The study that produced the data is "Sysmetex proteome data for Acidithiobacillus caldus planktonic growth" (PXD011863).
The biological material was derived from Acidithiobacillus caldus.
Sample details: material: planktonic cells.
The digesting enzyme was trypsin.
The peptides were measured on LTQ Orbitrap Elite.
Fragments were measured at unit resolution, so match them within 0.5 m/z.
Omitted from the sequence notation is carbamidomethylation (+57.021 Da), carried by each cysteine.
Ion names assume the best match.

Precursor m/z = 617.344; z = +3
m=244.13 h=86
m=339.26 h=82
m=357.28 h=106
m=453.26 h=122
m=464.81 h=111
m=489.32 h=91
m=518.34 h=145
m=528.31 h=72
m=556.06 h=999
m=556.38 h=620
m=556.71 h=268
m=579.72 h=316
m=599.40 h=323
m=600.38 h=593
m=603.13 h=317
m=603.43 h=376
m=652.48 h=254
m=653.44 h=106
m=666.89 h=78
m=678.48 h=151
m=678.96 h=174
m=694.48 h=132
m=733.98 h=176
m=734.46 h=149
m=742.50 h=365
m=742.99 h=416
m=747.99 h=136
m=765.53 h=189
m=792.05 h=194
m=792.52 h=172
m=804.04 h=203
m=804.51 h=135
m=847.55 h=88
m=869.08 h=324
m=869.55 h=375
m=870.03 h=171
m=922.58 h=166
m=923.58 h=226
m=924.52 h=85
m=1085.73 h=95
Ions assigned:
y2 244.13
y3-H2O or a4 339.26
y3 357.28
y8 2+ 464.81
y14 3+ 528.31
y15 3+ 556.06
y16 3+ 579.72
y6 652.48
y6 iso1 653.44
y12 2+ 678.48
b7 694.48
y13 2+ 742.50
y7 765.53
y14 2+ 792.05
b15 2+ 804.04
y16 2+ 869.08
b9 922.58
b10 1085.73
First choice: IAT[-18.0106]VQQAIDYISAHLPK (85%); or anything else (15%)
Modified residues: dehydration on T3
Molecular formula: C85H136N22O24
Theoretical neutral mass: 1849.0098 Da
Bonds covered: 11 of 16
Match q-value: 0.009
Protein's organism: Acidithiobacillus caldus
Order not shown by the fragments: Q6-A7, I8-D9, S12-H14, P16-K17